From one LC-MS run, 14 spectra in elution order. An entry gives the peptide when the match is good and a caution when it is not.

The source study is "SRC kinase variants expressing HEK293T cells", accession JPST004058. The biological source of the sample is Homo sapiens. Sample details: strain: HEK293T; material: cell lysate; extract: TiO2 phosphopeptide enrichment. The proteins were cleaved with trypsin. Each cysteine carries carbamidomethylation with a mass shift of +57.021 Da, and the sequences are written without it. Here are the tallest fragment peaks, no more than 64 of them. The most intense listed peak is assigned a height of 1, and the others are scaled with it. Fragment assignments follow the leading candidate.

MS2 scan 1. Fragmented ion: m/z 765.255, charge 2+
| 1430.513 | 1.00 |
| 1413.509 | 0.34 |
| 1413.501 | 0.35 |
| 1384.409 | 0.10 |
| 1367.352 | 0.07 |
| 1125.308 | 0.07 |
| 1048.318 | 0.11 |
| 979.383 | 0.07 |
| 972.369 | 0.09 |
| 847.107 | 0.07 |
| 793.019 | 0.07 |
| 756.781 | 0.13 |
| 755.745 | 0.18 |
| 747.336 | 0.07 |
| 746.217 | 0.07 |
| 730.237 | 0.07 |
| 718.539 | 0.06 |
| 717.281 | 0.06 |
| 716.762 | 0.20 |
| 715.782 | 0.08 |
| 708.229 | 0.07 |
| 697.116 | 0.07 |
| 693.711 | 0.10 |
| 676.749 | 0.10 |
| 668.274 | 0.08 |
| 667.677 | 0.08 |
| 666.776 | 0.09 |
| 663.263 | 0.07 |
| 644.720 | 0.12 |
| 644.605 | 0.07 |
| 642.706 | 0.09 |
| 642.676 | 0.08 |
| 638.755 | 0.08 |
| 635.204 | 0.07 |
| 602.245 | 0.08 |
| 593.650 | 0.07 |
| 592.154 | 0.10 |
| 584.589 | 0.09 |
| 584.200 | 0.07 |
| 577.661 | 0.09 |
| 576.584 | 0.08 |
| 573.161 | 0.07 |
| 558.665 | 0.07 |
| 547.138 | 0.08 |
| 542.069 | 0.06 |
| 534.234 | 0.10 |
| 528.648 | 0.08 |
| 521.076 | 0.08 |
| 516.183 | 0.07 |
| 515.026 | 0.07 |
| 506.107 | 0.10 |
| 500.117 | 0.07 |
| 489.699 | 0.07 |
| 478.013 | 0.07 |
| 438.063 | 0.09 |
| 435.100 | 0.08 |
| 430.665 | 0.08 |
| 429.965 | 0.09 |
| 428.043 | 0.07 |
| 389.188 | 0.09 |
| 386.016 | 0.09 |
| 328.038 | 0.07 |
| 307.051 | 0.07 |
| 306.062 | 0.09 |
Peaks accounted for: no ion series assigned
Leading candidate: none found

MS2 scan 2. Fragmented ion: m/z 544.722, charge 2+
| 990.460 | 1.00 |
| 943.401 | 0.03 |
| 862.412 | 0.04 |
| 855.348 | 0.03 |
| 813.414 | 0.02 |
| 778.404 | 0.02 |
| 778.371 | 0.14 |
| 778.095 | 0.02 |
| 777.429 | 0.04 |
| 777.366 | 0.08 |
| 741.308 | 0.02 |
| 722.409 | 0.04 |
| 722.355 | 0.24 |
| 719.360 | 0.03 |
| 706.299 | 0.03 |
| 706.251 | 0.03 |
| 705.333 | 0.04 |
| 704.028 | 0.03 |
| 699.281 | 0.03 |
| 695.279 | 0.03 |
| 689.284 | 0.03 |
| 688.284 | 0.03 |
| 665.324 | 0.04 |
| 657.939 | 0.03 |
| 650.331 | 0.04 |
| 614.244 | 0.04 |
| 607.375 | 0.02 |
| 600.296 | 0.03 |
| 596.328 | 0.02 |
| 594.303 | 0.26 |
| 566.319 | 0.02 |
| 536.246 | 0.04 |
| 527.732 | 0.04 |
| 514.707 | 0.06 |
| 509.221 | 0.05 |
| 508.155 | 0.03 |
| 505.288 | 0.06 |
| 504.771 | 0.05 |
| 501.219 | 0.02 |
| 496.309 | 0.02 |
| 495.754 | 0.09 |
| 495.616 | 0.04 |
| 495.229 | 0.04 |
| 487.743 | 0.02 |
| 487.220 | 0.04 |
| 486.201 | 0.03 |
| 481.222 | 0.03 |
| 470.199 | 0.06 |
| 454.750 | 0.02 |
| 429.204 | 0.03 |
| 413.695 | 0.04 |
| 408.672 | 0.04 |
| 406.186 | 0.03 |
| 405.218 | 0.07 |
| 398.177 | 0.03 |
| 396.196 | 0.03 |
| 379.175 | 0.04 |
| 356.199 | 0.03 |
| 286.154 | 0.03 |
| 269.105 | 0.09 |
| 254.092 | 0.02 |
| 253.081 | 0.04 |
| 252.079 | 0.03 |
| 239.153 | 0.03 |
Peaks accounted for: no ion series assigned
Leading candidate: no peptide assigned

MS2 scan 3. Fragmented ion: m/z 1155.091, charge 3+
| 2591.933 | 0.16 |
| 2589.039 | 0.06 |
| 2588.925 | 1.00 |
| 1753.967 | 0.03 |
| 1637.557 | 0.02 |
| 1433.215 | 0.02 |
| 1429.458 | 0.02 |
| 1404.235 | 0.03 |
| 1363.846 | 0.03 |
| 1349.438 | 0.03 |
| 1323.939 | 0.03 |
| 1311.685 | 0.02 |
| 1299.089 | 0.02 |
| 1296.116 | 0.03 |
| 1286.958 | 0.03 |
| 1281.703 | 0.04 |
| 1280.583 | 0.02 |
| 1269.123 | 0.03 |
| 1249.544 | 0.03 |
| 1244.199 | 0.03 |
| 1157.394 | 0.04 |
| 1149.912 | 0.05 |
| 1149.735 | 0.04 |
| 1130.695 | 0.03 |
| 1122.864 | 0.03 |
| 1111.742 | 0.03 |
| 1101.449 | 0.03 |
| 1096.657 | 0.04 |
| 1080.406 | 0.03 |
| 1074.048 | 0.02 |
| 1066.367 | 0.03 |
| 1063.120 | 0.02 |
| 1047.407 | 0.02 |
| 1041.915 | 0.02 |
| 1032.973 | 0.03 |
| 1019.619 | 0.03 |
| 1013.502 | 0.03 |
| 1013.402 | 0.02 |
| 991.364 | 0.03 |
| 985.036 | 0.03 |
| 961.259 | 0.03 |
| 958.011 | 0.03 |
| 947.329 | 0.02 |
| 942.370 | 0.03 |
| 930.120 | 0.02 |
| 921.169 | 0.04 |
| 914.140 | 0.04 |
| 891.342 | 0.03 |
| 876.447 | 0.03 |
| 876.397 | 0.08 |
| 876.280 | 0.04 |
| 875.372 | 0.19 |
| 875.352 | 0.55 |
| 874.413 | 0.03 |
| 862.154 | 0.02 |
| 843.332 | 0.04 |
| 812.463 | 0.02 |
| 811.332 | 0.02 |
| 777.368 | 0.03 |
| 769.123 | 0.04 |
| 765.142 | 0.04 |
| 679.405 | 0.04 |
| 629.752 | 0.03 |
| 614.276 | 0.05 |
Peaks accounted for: no ion series assigned
Leading candidate: no peptide assigned

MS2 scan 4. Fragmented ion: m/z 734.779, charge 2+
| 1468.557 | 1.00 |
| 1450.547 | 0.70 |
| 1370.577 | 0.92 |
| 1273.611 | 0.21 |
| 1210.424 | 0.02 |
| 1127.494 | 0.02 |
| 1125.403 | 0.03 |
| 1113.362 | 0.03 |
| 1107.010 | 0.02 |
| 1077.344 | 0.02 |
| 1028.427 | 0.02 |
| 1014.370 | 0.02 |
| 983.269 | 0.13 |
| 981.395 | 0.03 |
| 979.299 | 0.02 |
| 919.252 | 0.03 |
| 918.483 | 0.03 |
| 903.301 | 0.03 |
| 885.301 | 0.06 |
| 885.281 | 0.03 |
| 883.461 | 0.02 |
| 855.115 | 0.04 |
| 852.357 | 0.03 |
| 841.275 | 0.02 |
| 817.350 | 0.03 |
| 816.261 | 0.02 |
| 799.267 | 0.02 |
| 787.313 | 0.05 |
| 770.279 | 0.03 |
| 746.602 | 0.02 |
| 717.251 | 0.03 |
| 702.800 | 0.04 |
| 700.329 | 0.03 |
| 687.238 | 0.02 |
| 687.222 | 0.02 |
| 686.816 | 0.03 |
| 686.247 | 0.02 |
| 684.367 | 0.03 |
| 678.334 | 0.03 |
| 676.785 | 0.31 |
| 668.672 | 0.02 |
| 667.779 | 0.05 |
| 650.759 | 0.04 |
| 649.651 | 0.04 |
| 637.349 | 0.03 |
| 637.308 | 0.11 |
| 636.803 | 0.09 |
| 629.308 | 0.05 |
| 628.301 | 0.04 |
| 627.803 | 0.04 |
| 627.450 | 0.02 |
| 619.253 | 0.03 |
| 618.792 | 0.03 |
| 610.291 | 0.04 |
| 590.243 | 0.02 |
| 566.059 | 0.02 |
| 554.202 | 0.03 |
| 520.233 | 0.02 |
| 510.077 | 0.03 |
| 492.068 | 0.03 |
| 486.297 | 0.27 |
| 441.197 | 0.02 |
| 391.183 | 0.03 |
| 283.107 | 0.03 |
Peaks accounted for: no ion series assigned
Leading candidate: unknown

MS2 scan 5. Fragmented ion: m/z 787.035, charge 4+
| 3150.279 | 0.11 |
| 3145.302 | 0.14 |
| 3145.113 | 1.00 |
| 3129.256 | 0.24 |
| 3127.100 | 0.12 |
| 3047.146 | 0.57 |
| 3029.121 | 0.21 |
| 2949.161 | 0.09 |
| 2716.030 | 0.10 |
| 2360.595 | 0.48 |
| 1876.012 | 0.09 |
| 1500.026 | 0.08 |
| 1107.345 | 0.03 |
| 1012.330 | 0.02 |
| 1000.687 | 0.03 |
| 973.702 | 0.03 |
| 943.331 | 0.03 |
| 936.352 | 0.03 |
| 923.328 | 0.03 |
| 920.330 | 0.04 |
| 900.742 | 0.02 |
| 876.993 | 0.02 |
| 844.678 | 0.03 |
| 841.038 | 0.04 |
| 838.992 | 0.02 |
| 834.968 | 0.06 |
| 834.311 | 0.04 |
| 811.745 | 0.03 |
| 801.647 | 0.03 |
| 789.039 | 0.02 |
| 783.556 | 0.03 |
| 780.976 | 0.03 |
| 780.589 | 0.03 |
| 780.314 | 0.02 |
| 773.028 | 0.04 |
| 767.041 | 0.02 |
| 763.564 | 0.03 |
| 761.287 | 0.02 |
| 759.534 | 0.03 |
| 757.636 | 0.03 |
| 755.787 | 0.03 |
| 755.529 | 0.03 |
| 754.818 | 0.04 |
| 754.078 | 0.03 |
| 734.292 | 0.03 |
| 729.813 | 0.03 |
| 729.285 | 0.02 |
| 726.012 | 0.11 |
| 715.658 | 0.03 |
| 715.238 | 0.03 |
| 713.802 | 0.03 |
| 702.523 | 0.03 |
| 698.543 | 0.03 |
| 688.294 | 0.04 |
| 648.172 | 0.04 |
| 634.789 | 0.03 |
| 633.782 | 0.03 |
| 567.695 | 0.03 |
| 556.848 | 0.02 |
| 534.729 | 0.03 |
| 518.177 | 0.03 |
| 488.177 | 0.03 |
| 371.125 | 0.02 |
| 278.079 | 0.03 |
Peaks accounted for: no ion series assigned
Leading candidate: unknown

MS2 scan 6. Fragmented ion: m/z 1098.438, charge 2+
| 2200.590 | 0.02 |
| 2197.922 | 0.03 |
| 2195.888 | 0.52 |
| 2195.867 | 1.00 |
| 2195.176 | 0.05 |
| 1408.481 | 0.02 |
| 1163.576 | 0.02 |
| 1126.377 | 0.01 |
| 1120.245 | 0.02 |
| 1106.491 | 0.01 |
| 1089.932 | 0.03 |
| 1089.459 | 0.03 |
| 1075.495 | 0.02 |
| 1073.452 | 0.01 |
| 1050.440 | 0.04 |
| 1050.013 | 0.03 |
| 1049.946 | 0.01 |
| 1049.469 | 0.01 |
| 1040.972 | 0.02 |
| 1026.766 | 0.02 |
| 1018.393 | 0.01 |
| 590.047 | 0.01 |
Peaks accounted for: no ion series assigned
Leading candidate: not identified

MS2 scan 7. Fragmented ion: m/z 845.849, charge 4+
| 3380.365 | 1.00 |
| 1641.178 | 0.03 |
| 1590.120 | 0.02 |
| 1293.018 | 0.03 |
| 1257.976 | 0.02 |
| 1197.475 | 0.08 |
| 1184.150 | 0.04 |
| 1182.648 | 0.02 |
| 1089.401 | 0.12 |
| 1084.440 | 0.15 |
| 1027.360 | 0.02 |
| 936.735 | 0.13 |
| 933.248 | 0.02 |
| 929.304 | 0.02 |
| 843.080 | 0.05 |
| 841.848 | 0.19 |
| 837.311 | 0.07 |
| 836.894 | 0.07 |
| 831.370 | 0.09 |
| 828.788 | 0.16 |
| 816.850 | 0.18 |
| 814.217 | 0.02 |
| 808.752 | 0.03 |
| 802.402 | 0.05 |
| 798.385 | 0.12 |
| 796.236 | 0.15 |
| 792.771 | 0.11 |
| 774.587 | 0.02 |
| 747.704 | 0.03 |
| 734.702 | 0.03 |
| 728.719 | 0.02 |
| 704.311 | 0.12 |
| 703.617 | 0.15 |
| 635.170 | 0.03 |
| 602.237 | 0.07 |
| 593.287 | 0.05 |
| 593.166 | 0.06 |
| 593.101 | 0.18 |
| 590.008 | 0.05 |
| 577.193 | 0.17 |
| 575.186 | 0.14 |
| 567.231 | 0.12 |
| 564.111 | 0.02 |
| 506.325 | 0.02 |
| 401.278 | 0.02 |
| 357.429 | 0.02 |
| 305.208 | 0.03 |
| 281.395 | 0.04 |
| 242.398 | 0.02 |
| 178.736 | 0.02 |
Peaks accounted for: no ion series assigned
Leading candidate: no peptide assigned

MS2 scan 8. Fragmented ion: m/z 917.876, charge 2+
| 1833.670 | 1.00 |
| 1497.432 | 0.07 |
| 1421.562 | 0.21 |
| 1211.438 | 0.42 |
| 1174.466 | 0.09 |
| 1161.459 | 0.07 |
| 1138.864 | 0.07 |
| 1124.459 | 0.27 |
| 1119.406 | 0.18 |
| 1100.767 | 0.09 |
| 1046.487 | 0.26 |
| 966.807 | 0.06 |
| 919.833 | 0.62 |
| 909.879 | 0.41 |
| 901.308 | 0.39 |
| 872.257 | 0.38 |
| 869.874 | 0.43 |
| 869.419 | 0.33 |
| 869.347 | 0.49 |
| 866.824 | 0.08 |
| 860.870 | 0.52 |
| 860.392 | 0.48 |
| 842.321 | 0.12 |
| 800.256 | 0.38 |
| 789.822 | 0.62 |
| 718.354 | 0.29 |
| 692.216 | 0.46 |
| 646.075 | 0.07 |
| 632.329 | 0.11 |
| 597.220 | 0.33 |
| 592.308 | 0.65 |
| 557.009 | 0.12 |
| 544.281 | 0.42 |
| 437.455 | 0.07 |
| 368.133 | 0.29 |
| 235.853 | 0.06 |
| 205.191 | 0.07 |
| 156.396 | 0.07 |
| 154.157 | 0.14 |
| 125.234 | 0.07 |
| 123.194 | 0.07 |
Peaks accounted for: no ion series assigned
Leading candidate: unknown

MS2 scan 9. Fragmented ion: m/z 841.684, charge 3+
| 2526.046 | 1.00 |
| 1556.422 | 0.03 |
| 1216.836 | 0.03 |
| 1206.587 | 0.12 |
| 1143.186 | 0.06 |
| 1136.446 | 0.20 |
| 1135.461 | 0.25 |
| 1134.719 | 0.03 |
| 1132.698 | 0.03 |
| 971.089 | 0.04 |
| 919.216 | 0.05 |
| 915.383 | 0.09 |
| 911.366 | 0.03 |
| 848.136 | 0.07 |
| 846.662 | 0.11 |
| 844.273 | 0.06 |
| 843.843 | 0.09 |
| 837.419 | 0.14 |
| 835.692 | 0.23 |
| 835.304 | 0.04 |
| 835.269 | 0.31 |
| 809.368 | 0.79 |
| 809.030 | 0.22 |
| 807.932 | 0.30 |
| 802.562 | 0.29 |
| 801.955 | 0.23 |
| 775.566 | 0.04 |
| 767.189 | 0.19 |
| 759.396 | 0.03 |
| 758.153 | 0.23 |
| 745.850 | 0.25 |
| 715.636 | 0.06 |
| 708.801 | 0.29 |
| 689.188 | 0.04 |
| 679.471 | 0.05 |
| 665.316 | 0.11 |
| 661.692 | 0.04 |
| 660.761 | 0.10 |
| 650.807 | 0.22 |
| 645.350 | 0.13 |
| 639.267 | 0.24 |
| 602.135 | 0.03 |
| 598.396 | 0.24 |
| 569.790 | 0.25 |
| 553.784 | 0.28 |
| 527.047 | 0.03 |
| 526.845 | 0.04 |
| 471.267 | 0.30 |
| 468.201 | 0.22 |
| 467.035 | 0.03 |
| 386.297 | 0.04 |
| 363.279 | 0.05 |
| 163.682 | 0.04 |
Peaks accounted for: no ion series assigned
Leading candidate: unassigned

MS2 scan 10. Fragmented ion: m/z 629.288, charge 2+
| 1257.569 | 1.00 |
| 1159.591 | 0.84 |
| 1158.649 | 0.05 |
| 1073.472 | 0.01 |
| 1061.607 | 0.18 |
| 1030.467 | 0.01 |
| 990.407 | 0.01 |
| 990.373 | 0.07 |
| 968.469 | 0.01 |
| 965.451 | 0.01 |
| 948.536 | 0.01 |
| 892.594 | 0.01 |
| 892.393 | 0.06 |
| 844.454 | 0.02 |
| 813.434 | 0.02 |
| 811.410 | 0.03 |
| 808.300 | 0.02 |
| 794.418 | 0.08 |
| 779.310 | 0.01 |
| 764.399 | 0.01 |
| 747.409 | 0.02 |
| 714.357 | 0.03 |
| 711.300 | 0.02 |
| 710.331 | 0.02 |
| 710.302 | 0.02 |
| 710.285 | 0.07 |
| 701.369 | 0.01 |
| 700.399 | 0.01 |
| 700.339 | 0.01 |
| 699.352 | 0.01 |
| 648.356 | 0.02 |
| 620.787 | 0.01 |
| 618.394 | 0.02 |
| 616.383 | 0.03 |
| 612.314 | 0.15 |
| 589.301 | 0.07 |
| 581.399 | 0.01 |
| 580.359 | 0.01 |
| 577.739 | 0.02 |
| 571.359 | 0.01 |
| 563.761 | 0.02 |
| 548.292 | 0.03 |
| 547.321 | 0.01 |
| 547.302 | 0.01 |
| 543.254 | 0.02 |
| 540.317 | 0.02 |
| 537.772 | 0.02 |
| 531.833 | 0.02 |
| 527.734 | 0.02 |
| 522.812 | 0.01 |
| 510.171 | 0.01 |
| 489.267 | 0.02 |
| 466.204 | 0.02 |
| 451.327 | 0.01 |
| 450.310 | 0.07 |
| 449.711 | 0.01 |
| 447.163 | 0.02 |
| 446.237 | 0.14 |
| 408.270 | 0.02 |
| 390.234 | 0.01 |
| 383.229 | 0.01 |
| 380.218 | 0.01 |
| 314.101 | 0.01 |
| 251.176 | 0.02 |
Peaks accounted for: no ion series assigned
Leading candidate: no reliable match

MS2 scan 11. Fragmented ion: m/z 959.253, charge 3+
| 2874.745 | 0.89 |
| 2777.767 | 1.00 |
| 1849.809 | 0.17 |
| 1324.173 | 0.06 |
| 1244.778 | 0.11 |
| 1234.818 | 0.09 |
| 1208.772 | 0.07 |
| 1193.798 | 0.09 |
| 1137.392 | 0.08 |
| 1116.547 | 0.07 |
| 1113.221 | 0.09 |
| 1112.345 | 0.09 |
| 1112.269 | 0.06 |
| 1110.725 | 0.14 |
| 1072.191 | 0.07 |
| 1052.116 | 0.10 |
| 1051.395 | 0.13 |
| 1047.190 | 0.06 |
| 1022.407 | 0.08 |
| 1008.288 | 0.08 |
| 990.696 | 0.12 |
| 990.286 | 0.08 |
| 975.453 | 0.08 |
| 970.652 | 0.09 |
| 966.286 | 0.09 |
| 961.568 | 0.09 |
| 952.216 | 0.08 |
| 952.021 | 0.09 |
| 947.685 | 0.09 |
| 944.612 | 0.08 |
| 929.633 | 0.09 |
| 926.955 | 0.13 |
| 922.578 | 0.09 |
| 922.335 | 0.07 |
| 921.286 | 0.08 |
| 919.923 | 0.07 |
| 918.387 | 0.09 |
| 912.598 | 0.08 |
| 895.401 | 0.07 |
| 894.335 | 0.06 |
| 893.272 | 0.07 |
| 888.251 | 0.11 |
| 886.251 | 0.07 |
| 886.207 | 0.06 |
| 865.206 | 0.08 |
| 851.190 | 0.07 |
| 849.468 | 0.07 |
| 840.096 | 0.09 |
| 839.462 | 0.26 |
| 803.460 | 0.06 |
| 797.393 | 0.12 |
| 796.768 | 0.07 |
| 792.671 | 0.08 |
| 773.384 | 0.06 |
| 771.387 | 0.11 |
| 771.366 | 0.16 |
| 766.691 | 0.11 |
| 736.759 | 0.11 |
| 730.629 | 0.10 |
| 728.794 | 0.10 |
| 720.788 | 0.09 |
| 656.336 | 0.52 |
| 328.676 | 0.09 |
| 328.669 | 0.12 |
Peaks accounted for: no ion series assigned
Leading candidate: unidentified

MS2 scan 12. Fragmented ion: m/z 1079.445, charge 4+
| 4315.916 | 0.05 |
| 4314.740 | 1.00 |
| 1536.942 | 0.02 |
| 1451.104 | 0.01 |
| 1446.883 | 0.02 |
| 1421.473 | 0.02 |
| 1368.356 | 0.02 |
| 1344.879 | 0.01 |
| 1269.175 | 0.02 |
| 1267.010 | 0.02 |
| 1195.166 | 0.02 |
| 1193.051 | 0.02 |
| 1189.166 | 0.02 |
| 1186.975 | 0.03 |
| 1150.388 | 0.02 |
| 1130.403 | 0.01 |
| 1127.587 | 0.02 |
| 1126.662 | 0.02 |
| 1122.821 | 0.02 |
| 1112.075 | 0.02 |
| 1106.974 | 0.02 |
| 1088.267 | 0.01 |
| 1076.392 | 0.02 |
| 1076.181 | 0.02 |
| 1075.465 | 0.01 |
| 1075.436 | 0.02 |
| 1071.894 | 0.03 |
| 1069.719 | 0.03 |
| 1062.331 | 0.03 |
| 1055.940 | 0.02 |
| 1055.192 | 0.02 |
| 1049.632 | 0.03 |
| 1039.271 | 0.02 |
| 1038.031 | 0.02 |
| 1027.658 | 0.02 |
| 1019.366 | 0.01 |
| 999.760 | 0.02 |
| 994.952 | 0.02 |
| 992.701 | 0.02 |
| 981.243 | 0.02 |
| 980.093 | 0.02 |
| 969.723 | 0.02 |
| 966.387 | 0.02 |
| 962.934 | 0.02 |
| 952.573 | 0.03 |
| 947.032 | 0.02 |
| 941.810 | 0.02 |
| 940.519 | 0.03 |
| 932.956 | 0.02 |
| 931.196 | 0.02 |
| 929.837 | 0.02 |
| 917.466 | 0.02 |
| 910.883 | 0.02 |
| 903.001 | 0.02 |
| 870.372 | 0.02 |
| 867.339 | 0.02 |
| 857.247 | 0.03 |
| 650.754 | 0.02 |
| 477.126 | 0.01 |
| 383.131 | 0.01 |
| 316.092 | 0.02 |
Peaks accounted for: no ion series assigned
Leading candidate: no reliable match

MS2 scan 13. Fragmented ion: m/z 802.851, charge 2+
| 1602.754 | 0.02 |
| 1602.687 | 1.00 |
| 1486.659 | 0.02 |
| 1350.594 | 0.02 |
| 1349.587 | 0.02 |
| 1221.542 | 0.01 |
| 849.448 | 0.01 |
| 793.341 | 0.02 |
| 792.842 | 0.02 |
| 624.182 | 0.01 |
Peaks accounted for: no ion series assigned
Leading candidate: SAFLERGES[Phospho]SQGEK
Match confidence: 0.15
Lower-ranked matches: S[Phospho]AFLERGESSQGEK [0.15]; SAFLERGESS[Phospho]QGEK [0.15]
The peaks do not settle the modification site.

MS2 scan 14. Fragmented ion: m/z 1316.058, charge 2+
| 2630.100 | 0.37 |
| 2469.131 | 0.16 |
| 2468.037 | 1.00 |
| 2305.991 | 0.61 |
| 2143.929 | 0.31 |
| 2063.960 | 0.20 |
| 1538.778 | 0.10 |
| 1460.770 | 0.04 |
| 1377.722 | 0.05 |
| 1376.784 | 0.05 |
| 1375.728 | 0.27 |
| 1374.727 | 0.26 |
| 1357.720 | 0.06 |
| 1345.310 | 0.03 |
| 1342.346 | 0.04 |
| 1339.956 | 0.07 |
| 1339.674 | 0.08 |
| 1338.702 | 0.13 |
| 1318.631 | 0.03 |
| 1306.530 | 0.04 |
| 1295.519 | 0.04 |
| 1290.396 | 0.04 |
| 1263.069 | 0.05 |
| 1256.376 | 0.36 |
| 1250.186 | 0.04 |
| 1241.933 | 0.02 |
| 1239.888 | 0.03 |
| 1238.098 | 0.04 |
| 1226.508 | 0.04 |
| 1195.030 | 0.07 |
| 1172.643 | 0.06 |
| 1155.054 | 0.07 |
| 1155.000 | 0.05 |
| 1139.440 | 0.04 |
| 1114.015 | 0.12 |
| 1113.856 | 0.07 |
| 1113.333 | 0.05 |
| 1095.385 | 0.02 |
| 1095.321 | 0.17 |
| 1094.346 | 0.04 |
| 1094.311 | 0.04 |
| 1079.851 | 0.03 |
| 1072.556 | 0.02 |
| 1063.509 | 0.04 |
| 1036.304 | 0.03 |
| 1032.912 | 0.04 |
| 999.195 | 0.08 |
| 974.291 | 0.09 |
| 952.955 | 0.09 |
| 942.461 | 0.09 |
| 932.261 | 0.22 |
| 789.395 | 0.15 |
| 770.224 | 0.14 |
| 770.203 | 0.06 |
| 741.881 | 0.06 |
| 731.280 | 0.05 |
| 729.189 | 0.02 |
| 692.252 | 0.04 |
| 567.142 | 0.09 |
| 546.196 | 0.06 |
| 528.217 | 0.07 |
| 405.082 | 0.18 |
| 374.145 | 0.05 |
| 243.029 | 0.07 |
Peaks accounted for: no ion series assigned
Leading candidate: unknown